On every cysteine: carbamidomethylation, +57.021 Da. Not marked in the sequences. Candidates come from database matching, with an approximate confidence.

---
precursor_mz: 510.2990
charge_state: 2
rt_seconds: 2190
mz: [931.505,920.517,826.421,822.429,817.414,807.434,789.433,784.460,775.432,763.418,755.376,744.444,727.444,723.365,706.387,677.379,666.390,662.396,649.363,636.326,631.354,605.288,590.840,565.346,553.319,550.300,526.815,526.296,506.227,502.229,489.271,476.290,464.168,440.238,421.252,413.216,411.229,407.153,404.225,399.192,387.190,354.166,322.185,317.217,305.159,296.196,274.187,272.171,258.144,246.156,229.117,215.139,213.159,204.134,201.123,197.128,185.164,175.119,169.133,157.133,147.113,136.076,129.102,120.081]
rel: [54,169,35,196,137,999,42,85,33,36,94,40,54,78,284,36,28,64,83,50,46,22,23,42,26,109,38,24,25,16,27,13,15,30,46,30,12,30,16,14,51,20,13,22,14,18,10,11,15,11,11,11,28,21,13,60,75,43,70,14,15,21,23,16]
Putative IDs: {"VLTGVEVFR": 0.99}
PTMs: none
Theoretical neutral mass: 1018.5811 Da
Share of listed intensity explained: 57%
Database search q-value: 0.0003
Protein: Thiol-disulphide oxidoreductase DCC (CHLRE_03g145587v5, A8J306)
Location: 115-123
Measured neutral mass: 1018.583 Da
Identified fragments: imm F 120.081, y(1)+ 175.119, a(2)+ 185.164, int. LT-H2O 197.128, int. VE-CO 201.123, b(2)+ 213.159, int. LT 215.139, int. VE 229.117, int. TGV 258.144, b(3)-H2O+ 296.196, y(2)-NH3+ 305.159, y(2)+ 322.185, int. TGVE 387.190, y(7)++ 404.225, y(3)+ 421.252, y(4)+ 550.300, y(5)-H2O+ 631.354, y(5)+ 649.363, y(6)+ 706.387, y(7)-H2O+ 789.433, y(7)+ 807.434, y(8)+ 920.517

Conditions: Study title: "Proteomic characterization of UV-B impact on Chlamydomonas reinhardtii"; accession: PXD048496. The sample was prepared from Chlamydomonas reinhardtii. Conditions of this sample: material: cells, membrane-enriched pellet; treatment: UV-B; time: 16 h; medium: High Salt Medium. Proteins were proteolysed with trypsin. Analysis was carried out on Q Exactive HF.